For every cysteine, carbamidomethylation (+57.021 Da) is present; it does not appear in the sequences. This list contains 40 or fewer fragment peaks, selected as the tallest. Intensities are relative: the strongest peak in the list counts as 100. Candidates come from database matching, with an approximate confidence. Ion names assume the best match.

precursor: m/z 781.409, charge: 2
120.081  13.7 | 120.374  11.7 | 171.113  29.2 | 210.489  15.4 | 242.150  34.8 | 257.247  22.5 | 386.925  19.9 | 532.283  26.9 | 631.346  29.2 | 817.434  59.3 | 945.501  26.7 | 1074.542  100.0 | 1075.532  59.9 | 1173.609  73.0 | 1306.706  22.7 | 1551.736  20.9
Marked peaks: 120.081 is imm F, 171.113 is b2+, 242.150 is b3+, 532.283 is y6+, 631.346 is y7+, 817.434 is y8+, 945.501 is y9+, 1074.542 is y10+, 1173.609 is y11+
Leading candidate: VAAFVEQWVSGAAAR (0.99)
PTMs: none
Molecular formula: C71H108N20O20
Theoretical neutral mass: 1560.8049 Da
Share of listed intensity explained: 69%
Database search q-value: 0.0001
Source protein: LOW QUALITY PROTEIN: kinesin-like protein Klp61F (LOC113501832, A0A7E5WE16)
Residues: 660-674

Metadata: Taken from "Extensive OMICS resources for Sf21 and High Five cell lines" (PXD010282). The study covers Spodoptera frugiperda and Trichoplusia ni. Enzyme used for proteolysis: trypsin. The software merged each recognised isotope cluster into one peak at charge 1.